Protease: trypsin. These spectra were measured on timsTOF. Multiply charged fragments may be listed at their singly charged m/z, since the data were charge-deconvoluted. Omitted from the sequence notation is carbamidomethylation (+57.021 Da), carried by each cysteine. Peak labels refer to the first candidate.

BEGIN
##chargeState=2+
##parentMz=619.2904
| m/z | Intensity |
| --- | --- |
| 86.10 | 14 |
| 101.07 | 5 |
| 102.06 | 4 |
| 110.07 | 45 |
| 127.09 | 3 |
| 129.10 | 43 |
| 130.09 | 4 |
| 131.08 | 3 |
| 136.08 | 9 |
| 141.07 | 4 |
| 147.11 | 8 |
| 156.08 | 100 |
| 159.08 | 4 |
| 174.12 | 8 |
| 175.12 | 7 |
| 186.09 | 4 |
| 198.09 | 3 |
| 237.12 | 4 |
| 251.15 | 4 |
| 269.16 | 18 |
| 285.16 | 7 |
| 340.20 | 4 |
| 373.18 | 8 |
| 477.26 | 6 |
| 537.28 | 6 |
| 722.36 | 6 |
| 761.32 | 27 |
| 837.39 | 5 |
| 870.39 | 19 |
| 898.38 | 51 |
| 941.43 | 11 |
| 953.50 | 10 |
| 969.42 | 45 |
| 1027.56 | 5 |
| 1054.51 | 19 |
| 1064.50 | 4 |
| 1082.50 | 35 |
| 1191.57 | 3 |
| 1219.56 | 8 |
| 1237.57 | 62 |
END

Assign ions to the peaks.
* 156.08 = y1
* 269.16 = y2
* 340.20 = y3
* 477.26 = y4
* 373.18 = b3
* 761.32 = b6
* 898.38 = b7
* 969.42 = b8
* 1082.50 = b9
* 251.15 = y2-H2O
* 1064.50 = b9-H2O
* 870.39 = a7
* 941.43 = a8
* 1054.51 = a9
* 1237.57 = prec
* 86.10 = imm. L/I
* 110.07 = imm. H

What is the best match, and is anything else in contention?
RTDLCDHALH (confidence 99%)

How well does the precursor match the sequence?
The calculated m/z comes out at 619.2908, for an error of -0.6 ppm.

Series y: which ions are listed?
y1, y2, y3 and y4.